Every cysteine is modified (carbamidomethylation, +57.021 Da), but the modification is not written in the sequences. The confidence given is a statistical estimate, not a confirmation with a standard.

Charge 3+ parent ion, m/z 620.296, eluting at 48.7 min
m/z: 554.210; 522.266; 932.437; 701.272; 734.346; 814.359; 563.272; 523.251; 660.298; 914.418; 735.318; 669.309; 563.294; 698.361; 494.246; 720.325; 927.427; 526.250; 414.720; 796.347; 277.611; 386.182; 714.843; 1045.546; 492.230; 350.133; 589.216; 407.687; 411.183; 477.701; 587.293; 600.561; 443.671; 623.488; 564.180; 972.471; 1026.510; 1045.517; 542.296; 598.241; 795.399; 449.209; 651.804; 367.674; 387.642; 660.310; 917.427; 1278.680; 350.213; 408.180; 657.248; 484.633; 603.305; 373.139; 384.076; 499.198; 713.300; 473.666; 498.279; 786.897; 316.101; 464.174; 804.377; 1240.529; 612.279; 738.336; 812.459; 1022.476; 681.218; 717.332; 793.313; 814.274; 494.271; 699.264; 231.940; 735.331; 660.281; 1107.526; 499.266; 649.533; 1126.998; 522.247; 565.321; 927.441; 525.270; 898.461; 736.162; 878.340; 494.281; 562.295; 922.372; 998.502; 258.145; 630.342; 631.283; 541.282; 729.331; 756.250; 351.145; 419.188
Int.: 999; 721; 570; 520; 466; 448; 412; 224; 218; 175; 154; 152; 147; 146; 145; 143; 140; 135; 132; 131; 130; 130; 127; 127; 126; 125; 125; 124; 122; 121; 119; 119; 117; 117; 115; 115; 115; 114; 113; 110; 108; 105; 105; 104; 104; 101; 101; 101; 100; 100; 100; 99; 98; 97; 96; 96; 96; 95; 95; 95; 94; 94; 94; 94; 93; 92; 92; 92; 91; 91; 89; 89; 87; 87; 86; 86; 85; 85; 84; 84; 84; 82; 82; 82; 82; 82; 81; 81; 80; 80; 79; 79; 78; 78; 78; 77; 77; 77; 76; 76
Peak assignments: y2+ +CH at 316.101, y4+ +HT at 554.210, y4++ at 277.611, y5+ +F at 701.272, y5++ at 351.145, y6+ +L at 814.359, y6++ at 407.687, y7+ +I at 927.441, y9++ +PT at 563.272, y11++ +PD at 669.309, b5+ at 522.266, b7+ +PD at 734.346, b7++ at 367.674, b9+ +PT at 932.437, b10+ +I at 1045.517, y6-H2O+ at 796.347, y9-H2O+ at 1107.526, y11-H2O++ at 660.310, b9-H2O+ at 914.418, a3+ at 258.145, a5+ at 494.271, int LVH at 350.213, int FHT at 386.182, int PDPT at 411.183, int VHPD at 449.209, int LFHT at 499.266
Leading candidate: DGLVHPDPTILFHTCH
Certainty: probable
Modifications: only the fixed ones | Elemental formula: C83H123N23O24S | Calculated monoisotopic mass: 1857.8832 Da | Share of listed intensity explained: 44% | Backbone bonds with an ion: 7 of 15 | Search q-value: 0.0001 | Measured neutral mass: 1857.866 Da | Residues the ladder does not order: D1-H5, P6-D7, P8-T9, H13-T14, C15-H16

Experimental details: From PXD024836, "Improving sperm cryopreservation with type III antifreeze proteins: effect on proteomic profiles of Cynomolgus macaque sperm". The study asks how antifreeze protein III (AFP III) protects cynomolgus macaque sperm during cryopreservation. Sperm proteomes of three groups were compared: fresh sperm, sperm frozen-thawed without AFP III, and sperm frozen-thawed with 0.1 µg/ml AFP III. Recorded for this sample: organism: Macaca fascicularis; material: sperm. Enzymatic digestion was performed using trypsin. Instrument = timsTOF Pro.